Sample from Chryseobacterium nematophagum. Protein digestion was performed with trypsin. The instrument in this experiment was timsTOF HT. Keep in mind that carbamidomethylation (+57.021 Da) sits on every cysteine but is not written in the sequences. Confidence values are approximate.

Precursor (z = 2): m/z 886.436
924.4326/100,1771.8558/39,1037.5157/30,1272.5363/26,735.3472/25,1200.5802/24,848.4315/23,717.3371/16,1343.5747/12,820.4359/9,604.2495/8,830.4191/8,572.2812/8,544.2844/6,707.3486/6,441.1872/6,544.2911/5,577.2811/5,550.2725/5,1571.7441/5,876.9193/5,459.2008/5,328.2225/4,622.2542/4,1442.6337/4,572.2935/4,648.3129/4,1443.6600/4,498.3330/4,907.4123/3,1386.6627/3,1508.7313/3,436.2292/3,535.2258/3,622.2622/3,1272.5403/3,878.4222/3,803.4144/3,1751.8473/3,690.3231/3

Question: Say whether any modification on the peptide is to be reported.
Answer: No, there is none to report.

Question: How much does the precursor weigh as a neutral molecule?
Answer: Subtract 1.00728 from the m/z and multiply the result by 2: 1770.857 Da.

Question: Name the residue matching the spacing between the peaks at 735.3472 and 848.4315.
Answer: The difference is 113.0843, which corresponds to leucine or isoleucine (L/I), residue mass 113.0841.

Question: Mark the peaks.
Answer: 436.2292 = y3, 544.2911 = a6, 550.2725 = y4, 572.2812 = b6, 707.3486 = a7, 717.3371 = b7-H2O, 735.3472 = b7, 820.4359 = a8, 830.4191 = b8-H2O, 848.4315 = b8, 907.4123 = y7-NH3, 924.4326 = y7, 1037.5157 = y8, 1200.5802 = y9, 1386.6627 = y10, 1571.7441 = y13, 1771.8558 = precursor

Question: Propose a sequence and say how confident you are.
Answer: ISAGGWYLPNYNNFR
ID confidence: high

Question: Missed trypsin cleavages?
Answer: None.

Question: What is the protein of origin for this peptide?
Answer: Aromatic hydrocarbon degradation protein (D1632_07930, A0A3M7LC37), residues 323 to 337; it is shared, with other genes numbering 1.

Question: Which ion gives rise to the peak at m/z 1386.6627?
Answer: The ion y10 gives the peak at m/z 1386.6627; it corresponds to the last 10 residues (WYLPNYNNFR), charge 1+.